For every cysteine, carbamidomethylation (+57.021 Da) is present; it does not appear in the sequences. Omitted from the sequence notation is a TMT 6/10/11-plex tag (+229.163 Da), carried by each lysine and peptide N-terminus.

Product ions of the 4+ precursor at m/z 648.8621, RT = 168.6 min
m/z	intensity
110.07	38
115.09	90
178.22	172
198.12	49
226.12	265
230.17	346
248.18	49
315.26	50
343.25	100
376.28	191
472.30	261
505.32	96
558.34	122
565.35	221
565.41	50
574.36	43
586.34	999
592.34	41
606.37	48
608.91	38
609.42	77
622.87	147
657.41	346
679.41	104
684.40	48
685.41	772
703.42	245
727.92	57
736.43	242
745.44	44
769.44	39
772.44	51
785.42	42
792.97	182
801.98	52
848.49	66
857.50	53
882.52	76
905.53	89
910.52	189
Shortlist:
- LENVPQLNLDKS[+79.9663]PTEK: almost certain, 99%
Modifications: phosphorylation on S12
Calculated mass: 2591.4180 Da
Error: +0.5 ppm
Intensity explained: 85%
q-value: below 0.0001
Observed mass: 2591.419 Da
Marked peaks: 198.12 [internal-PQ-CO], 226.12 [internal-PQ], 230.17 [intact tag], 315.26 [a1], 343.25 [b1], 376.28 [y1], 472.30 [b2], 505.32 [y2], 558.34 [a3], 565.35 [y6-H3PO4²⁺], 586.34 [b3], 606.37 [y3], 622.87 [y7-H3PO4²⁺], 657.41 [a4], 679.41 [y8-H3PO4²⁺], 685.41 [b4], 703.42 [y4], 736.43 [y9-H3PO4²⁺], 772.44 [y5-H3PO4], 785.42 [y9²⁺], 792.97 [y10-H3PO4²⁺], 882.52 [a6], 905.53 [y12-H3PO4²⁺], 910.52 [b6]

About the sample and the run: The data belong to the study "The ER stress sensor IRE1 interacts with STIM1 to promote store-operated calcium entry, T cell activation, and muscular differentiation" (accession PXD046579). The origin of the sample is Mus musculus. Sample details: strain: mouse embryonic fibroblasts; material: cells; medium: 25 mM glucose medium; extract: Fe-NTA phosphopeptide enrichment; mixed genotypes: IRE1 knockout and IRE1 knockout with IRE1-HA re-expression. Proteins were subjected to digestion with trypsin. Instrument and fragmentation method: Orbitrap Fusion Lumos, HCD.